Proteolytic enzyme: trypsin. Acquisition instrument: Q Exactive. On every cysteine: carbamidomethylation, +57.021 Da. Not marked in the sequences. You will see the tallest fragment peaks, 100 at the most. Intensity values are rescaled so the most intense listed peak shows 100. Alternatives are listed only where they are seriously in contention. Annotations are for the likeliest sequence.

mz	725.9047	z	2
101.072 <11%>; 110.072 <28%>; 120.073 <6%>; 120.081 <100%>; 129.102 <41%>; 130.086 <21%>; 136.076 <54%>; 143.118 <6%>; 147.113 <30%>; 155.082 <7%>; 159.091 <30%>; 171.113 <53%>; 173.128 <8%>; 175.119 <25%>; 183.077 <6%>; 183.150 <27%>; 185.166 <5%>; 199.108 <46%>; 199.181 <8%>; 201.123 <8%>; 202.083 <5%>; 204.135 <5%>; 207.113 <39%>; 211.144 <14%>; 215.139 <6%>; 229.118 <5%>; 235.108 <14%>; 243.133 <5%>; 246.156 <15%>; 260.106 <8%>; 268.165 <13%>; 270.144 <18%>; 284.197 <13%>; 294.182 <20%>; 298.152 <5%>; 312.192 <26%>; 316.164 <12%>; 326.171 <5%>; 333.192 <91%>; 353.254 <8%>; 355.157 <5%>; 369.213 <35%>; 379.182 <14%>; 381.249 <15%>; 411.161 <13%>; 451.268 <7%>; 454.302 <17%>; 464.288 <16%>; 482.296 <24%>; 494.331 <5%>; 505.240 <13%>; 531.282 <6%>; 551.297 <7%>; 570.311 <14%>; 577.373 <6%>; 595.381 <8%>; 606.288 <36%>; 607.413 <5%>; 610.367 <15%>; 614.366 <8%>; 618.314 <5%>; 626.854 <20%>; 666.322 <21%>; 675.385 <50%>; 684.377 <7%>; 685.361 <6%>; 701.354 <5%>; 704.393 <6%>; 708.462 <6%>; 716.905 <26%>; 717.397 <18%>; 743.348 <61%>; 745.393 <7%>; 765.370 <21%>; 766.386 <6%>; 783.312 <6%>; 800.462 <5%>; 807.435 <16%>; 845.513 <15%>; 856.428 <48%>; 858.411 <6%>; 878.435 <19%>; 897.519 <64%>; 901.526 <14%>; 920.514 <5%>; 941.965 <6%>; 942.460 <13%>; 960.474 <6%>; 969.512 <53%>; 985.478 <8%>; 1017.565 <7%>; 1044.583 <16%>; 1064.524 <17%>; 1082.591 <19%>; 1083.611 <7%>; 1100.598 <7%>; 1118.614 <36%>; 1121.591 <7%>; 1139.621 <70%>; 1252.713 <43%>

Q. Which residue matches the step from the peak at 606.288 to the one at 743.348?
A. Here the gap is 137.060, a match for histidine (H) with its residue mass of 137.059.

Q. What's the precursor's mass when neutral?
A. That works out to 1449.795 Da: (m/z − 1.00728) × 2.

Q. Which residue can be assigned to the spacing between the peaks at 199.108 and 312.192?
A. The difference is 113.084, which corresponds to leucine or isoleucine (L/I), residue mass 113.084.

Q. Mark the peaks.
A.
- 110.072: imm. H
- 129.102: y1-H2O
- 130.086: y1-NH3
- 147.113: y1
- 159.091: imm. W
- 171.113: a2
- 183.150: internal-PL-CO
- 199.108: b2
- 211.144: internal-PL
- 268.165: internal-PLG
- 284.197: a3
- 294.182: b3-H2O
- 312.192: b3
- 316.164: y2-NH3
- 333.192: y2
- 369.213: b4
- 381.249: internal-PLGL
- 411.161: internal-HTGD
- 454.302: a5
- 464.288: b5-H2O
- 482.296: b5
- 494.331: internal-PLGLL
- 505.240: y4
- 570.311: y10++
- 577.373: b6-H2O
- 595.381: b6
- 606.288: y5
- 626.854: y11++
- 675.385: y12++
- 708.462: b7
- 716.905: p-H2O++
- 717.397: p-NH3++
- 743.348: y6
- 845.513: b8
- 856.428: y7
- 969.512: y8
- 1082.591: y9
- 1100.598: b11-H2O
- 1118.614: b11
- 1139.621: y10
- 1252.713: y11

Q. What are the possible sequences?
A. TPLGLLLHTGDWK 99%